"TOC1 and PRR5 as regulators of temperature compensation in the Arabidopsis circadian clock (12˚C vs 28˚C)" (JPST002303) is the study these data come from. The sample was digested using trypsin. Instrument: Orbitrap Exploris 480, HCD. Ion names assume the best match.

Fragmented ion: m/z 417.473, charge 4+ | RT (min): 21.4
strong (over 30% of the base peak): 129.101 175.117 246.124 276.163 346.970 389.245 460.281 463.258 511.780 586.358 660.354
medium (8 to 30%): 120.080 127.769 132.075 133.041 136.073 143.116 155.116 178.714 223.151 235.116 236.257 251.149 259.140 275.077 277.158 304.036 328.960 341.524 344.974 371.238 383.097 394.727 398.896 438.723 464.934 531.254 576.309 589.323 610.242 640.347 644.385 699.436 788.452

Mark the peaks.
m/z 175.117: y1 +R
m/z 276.163: y2 +T
m/z 389.245: y3 +L
m/z 460.281: y4 +A
m/z 589.323: y5 +E
m/z 660.354: y6 +A
m/z 788.452: y7 +K
m/z 394.727: y7 2+
m/z 463.258: y8 2+ +H
m/z 511.780: y9 2+ +P
m/z 341.524: y9 3+
m/z 576.309: y10 2+ +E
m/z 640.347: y11 2+ +K
m/z 464.934: y12 3+ +L
m/z 275.077: b2 +NC[Carbamidomethyl]
m/z 259.140: y2-NH3
m/z 371.238: y3-H2O
m/z 531.254: b9-NH3 2+
m/z 235.116: int. PH
m/z 133.041: imm. C(cam)

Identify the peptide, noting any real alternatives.
NC[Carbamidomethyl]LKEPHKAEALTR
Estimated confidence: 0.99

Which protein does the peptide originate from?
ATP synthase subunit epsilon, mitochondrial (At1g51650, Q96253), residues 30 to 43; the same sequence is also encoded elsewhere (other genes: 1).

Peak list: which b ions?
b2.